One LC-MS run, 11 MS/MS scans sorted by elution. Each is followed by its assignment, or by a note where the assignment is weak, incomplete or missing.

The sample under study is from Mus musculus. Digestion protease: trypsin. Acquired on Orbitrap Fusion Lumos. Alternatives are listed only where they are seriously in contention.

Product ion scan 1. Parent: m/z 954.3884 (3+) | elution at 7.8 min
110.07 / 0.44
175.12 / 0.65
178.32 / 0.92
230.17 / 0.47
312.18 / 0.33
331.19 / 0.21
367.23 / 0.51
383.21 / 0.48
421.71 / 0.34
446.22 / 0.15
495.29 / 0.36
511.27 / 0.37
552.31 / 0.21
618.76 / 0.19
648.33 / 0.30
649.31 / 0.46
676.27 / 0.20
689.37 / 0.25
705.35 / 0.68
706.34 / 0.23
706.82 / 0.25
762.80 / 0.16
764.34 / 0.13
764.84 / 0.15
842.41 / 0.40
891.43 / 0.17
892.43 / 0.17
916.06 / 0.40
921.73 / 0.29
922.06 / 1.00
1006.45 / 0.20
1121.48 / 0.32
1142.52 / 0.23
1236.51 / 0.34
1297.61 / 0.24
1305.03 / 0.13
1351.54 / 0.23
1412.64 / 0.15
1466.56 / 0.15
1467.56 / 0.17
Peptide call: (+229.16)-HQGHSDDDDDDGVS(+79.97)TEHGHQAHR, favoured, 70% or (+229.16)-HQGHSDDDDDDGVST(+79.97)EHGHQAHR, outside chance, 30%
Peaks accounted for under the best match:
110.07: immonium H
175.12: y1
230.17: cleaved tag
312.18: y2
367.23: b1
383.21: y3
421.71: y7 2+
446.22: b6 2+
495.29: b2
511.27: y4
552.31: b3
618.76: b9 2+
648.33: y5
649.31: y12-H3PO4 2+
676.27: b10 2+
689.37: b4
705.35: y6
706.82: y13-H3PO4 2+
764.34: y14-H3PO4 2+
764.84: y14-H3PO4 2+ 13C
842.41: y7
891.43: b6
892.43: b6 13C
921.73: parent-H3PO4 3+
1006.45: b7
1121.48: b8
1236.51: b9
1297.61: y12-H3PO4
1351.54: b10
1412.64: y13-H3PO4
1466.56: b11
1467.56: b11 13C

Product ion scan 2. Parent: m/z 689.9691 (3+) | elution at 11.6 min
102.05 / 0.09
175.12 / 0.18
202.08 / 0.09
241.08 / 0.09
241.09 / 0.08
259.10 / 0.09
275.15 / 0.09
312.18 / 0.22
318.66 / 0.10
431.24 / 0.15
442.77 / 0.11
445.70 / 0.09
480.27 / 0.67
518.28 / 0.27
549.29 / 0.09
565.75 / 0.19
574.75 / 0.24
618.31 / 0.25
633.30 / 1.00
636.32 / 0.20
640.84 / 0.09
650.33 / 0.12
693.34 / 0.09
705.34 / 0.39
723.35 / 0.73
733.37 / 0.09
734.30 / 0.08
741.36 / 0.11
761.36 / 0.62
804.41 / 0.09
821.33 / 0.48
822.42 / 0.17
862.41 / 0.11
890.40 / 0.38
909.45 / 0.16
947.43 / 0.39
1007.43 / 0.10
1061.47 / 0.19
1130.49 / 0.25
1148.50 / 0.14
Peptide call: (+229.16)-NSSDQEGNSVSSS(+79.97)PAHR, secure, 99%
Peaks accounted for:
102.05: immonium E
175.12: y1
202.08: NS internal
241.09: GNS-H2O internal
259.10: GNS internal
275.15: y5-H3PO4 2+
312.18: y2
318.66: y6-H3PO4 2+
431.24: b2
480.27: y4
518.28: b3
549.29: y5-H3PO4
633.30: b4
636.32: y6-H3PO4
723.35: y7-H3PO4
733.37: a5
734.30: y6
761.36: b5
821.33: y7
822.42: y8-H3PO4
862.41: a6
890.40: b6
909.45: y9-H3PO4
947.43: b7
1007.43: y9
1061.47: b8
1130.49: b9-H2O
1148.50: b9

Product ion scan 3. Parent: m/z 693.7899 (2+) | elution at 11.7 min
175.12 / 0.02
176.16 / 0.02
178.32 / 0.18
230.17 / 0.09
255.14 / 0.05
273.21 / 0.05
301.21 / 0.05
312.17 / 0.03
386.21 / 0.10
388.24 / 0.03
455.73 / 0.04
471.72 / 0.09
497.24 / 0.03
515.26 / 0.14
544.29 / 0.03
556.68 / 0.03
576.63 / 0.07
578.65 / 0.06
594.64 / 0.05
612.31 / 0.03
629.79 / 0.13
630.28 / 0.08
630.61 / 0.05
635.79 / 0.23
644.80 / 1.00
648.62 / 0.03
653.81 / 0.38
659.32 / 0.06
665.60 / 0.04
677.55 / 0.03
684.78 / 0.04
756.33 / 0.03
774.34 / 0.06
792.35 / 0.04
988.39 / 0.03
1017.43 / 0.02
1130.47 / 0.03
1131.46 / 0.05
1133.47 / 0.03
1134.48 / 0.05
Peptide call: (+229.16)-ASSS(+79.97)DDEGGPR, uncertain, 55% or (+229.16)-ASS(+79.97)SDDEGGPR, uncertain, 40%
Peaks accounted for under the best match:
175.12: y1
230.17: cleaved tag
255.14: y2-NH3
273.21: a1
301.21: b1
312.17: y3-NH3
386.21: y4
388.24: b2
497.24: y5-H2O
515.26: y5
544.29: b4-H3PO4
630.28: y6
644.80: parent-H3PO4 2+
659.32: b5-H3PO4
684.78: parent-H2O 2+
774.34: b6-H3PO4
988.39: y10-H3PO4
1017.43: b9-H3PO4

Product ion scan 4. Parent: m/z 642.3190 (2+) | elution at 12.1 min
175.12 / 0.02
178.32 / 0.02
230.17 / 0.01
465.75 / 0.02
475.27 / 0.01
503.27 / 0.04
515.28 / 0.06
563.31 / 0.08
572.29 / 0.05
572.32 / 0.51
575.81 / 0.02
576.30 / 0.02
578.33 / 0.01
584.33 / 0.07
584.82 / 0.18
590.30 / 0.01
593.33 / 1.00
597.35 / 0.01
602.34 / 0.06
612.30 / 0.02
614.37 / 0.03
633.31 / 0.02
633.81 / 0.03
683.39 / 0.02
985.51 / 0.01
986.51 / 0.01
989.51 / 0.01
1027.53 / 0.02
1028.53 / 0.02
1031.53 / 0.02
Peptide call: (+229.16)-GSES(+79.97)PSRVR, probable, 90%
Peaks accounted for:
175.12: y1
230.17: cleaved tag
475.27: a3
503.27: b3
572.29: b4-H3PO4
593.33: parent-H3PO4 2+
597.35: y5-NH3
614.37: y5
633.31: parent-H2O 2+
633.81: parent-NH3 2+
683.39: y6-H3PO4

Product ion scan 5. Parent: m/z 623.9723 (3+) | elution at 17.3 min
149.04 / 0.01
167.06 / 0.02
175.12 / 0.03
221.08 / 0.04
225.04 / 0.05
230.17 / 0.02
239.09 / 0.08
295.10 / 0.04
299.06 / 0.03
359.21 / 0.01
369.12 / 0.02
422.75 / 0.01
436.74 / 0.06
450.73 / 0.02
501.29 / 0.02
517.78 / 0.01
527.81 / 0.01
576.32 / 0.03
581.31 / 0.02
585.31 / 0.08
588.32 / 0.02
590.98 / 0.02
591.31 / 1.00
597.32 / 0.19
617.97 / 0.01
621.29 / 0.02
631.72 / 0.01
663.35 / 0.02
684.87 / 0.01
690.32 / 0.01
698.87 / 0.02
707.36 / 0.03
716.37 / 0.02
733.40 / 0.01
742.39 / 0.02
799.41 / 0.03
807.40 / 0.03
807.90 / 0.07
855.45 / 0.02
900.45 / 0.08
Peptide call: (+229.16)-EAASQRPLS(+79.97)SSASNR, secure, 98%
Peaks accounted for:
175.12: y1
230.17: cleaved tag
359.21: b1
436.74: b6 2+
450.73: y9-H3PO4 2+
501.29: b3
576.32: b9-H3PO4 2+
588.32: b4
591.31: parent-H3PO4 3+
617.97: parent-H2O 3+
621.29: y6
663.35: b11-H3PO4 2+
690.32: y7-H3PO4
698.87: b12-H3PO4 2+
707.36: y14-H3PO4 2+
716.37: b5
742.39: b13-H3PO4 2+
799.41: b14-H3PO4 2+
855.45: b6-NH3
900.45: y9-H3PO4

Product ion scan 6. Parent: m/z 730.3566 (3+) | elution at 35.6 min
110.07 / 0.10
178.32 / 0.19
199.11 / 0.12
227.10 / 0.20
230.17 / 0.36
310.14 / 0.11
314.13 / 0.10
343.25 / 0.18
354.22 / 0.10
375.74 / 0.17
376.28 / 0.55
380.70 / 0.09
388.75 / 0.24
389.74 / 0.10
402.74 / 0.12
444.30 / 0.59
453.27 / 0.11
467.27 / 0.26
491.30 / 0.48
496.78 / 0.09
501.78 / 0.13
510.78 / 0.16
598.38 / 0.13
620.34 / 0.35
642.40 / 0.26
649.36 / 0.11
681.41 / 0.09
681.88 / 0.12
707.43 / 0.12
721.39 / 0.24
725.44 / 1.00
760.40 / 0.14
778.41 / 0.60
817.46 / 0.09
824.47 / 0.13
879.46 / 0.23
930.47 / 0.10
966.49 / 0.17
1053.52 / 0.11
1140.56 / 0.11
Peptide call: (+229.16)-LTPTT(+79.97)PESSSTGTEDK(+229.16), secure, 98%
Peaks accounted for:
199.11: TP internal
227.10: PE internal
230.17: cleaved tag
314.13: PES internal
343.25: b1
376.28: y1
380.70: y5-H2O 2+
444.30: b2
491.30: y2
620.34: y3
642.40: b4
721.39: y4
725.44: b5-H3PO4
760.40: y5-H2O
778.41: y5
879.46: y6
966.49: y7
1053.52: y8
1140.56: y9

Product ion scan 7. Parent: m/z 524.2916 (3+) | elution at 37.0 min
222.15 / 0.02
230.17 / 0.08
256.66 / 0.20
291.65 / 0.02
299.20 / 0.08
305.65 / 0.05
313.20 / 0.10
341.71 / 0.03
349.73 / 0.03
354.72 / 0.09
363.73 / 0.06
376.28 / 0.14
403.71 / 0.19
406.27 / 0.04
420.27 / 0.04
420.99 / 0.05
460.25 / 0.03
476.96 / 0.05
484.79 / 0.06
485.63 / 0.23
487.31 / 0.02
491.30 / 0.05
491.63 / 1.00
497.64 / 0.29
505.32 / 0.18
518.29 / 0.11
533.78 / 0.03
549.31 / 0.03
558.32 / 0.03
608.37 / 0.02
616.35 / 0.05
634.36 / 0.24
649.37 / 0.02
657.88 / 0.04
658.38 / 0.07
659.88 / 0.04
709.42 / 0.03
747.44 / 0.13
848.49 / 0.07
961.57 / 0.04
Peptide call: (+229.16)-RGS(+79.97)LTLEEK(+229.16), secure, 99%
Peaks accounted for:
222.15: b2 2+
230.17: cleaved tag
256.66: b3-H3PO4 2+
305.65: b3 2+
313.20: b4-H3PO4 2+
363.73: b5-H3PO4 2+
376.28: y1
403.71: b5-H2O 2+
420.27: b6-H3PO4 2+
460.25: b6-H2O 2+
484.79: b7-H3PO4 2+
487.31: y2-H2O
491.63: parent-H3PO4 3+
505.32: y2
518.29: parent-H2O 3+
533.78: b7 2+
549.31: b8-H3PO4 2+
616.35: y3-H2O
634.36: y3
747.44: y4
848.49: y5
961.57: y6

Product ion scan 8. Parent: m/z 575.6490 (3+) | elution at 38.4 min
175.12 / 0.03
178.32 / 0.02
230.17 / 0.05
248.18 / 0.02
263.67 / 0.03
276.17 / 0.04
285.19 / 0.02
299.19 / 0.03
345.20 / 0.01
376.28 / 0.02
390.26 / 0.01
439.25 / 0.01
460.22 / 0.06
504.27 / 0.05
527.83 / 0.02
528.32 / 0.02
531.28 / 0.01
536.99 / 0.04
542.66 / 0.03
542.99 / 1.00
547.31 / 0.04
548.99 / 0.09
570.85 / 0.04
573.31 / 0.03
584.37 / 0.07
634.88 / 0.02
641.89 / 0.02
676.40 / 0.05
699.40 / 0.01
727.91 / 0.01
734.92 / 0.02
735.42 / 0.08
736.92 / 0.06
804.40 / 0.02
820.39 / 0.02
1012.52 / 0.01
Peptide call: (+229.16)-DDIPLK(+229.16)QT(+79.97)TR, secure, 98%
Peaks accounted for:
175.12: y1
230.17: cleaved tag
276.17: y2
345.20: b1
460.22: b2
527.83: y7-H3PO4 2+
542.99: parent-H3PO4 3+
570.85: b6 2+
573.31: b3
584.37: y8-H3PO4 2+
634.88: b7 2+
641.89: y9-H3PO4 2+
676.40: b8-H3PO4 2+

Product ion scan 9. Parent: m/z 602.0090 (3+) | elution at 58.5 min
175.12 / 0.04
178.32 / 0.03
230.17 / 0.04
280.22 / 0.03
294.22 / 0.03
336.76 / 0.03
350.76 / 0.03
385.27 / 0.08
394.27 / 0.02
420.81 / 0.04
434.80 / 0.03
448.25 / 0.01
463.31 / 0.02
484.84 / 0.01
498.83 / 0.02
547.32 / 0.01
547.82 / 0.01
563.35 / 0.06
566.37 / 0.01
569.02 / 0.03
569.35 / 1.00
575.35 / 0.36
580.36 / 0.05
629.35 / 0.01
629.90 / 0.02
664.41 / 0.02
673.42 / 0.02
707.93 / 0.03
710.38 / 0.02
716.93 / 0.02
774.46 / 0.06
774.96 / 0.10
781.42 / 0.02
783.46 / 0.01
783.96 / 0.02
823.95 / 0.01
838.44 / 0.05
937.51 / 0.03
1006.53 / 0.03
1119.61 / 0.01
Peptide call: (+229.16)-K(+229.16)LS(+79.97)VGAYVSSVR, secure, 99%
Peaks accounted for:
175.12: y1
230.17: cleaved tag
294.22: b1 2+
350.76: b2 2+
385.27: b3-H3PO4 2+
434.80: b4-H3PO4 2+
448.25: y4
463.31: b5-H3PO4 2+
498.83: b6-H3PO4 2+
547.32: y5
547.82: b6 2+
569.35: parent-H3PO4 3+
580.36: b7-H3PO4 2+
629.35: b7 2+
629.90: b8-H3PO4 2+
673.42: b9-H3PO4 2+
710.38: y6
716.93: b10-H3PO4 2+
781.42: y7
838.44: y8
937.51: y9
1006.53: y10-H3PO4
1119.61: y11-H3PO4

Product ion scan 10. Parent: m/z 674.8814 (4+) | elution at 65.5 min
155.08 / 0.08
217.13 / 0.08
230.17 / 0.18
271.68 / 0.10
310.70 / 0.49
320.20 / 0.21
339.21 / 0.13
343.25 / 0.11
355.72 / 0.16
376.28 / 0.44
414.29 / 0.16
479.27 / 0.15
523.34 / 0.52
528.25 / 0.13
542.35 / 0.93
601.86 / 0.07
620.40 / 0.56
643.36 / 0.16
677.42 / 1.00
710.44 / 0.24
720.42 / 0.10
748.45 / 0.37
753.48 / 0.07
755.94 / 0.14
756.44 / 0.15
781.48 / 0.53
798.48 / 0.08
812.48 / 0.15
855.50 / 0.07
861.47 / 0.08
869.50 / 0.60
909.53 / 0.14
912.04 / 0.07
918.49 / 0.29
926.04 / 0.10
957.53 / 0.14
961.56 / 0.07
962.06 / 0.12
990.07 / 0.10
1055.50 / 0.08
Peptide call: (+229.16)-IAQPAAPPARPAS(+79.97)ALNLAGPFK(+229.16), secure, 99%
Peaks accounted for:
155.08: GP internal
230.17: cleaved tag
310.70: y3 2+
339.21: y4 2+
343.25: b1
376.28: y1
414.29: b2
523.34: y2
542.35: b3
601.86: b10 2+
620.40: y3
677.42: y4
710.44: b5
720.42: b13-H3PO4 2+
748.45: y5
753.48: a6
755.94: b14-H3PO4 2+
756.44: b14-H3PO4 2+ 13C
781.48: b6
812.48: b15-H3PO4 2+
861.47: b15 2+
869.50: b16-H3PO4 2+
909.53: y16-H3PO4 2+
918.49: b16 2+
926.04: b17-H3PO4 2+
961.56: b18-H3PO4 2+
962.06: b18-H3PO4 2+ 13C
990.07: b19-H3PO4 2+

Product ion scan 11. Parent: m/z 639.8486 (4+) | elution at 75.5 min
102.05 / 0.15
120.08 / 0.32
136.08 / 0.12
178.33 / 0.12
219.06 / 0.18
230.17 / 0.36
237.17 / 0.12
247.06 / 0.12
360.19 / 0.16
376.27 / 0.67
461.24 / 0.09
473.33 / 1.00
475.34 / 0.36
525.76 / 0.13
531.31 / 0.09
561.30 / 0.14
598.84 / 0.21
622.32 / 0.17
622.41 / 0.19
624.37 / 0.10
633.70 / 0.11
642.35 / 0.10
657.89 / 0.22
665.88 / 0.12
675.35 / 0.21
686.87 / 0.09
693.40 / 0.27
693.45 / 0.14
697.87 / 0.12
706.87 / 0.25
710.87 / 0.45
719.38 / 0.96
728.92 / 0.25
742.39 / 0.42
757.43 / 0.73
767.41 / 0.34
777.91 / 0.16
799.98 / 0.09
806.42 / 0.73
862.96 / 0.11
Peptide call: (+229.16)-K(+229.16)IS(+79.97)TEVSEAAGLLPC(+45.99)PK(+229.16), uncertain, 55% or (+229.16)-K(+229.16)IST(+79.97)EVSEAAGLLPC(+45.99)PK(+229.16), uncertain, 45%
Peaks accounted for under the best match:
102.05: immonium E
219.06: PC(+45.99)-CO internal
230.17: cleaved tag
237.17: y2 2+
247.06: PC(+45.99) internal
360.19: y4 2+
376.27: y1
473.33: y2
598.84: b6 2+
622.32: y3
642.35: b7 2+
657.89: b8-H3PO4 2+
693.40: b9-H3PO4 2+
697.87: b8-H2O 2+
706.87: b8 2+
719.38: y4
728.92: b10-H3PO4 2+
742.39: b9 2+
757.43: b11-H3PO4 2+
777.91: b10 2+
806.42: b11 2+
862.96: b12 2+